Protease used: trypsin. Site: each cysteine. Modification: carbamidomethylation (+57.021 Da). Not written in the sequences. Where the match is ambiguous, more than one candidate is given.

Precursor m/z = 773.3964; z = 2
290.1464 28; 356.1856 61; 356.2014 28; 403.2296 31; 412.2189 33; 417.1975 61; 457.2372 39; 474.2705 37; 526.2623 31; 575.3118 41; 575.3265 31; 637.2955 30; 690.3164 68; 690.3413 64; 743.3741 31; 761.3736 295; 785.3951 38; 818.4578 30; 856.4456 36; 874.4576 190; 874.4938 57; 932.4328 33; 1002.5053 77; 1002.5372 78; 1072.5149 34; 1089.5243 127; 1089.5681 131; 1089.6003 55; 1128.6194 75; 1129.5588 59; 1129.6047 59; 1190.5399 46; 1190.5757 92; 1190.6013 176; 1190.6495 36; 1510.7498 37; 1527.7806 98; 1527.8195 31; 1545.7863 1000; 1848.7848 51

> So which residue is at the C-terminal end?
Arginine, R.

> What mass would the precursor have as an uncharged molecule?
1544.778 Da, obtained as 2 × (m/z − 1.00728).

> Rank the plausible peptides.
LGGQTSQLADTALDR (very high)

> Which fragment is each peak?
290.1464	y2
403.2296	y3
474.2705	y4
575.3118	y5
690.3413	y6
761.3736	y7
874.4576	y8
1002.5372	y9
1089.5681	y10
1190.6013	y11
457.2372	b5
856.4456	b9
1072.5149	b11
743.3741	y7-H2O
526.2623	b6-H2O
1545.7863	p

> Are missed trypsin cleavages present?
None were missed.

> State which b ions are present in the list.
b5, b9 and b11.

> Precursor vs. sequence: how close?
Referenced to the computed m/z of 773.3970, the error is -0.8 ppm.

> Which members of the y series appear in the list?
y2, y3, y4, y5, y6, y7, y8, y9, y10 and y11.